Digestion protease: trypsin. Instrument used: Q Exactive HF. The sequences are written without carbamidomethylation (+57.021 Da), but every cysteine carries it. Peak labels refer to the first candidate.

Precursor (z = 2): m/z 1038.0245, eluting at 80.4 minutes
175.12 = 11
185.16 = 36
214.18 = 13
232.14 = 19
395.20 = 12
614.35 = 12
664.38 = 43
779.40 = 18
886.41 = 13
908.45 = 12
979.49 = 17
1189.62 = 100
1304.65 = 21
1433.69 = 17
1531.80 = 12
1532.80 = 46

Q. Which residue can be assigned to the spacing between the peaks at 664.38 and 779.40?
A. The interval measures 115.02 and matches asparagine (N) with deamidation, residue mass 115.03.

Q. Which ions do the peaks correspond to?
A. 175.12 (y1 +R) | 232.14 (y2 +G) | 395.20 (y3 +Y) | 664.38 (y6 +GLV) | 779.40 (y7 +N[Deamidated]) | 908.45 (y8 +E) | 979.49 (y9 +A) | 1189.62 (y11 +PI) | 1304.65 (y12 +D) | 1433.69 (y13 +E) | 886.41 (b9) | 185.16 (a2)

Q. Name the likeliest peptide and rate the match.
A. IVDGGSLEDPIAEN[Deamidated]GLVYGR
Match probability: 99%

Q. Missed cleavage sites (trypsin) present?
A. Zero.

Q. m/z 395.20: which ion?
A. Peak m/z 395.20 -> y3: the last 3 residues (YGR), charge 1+.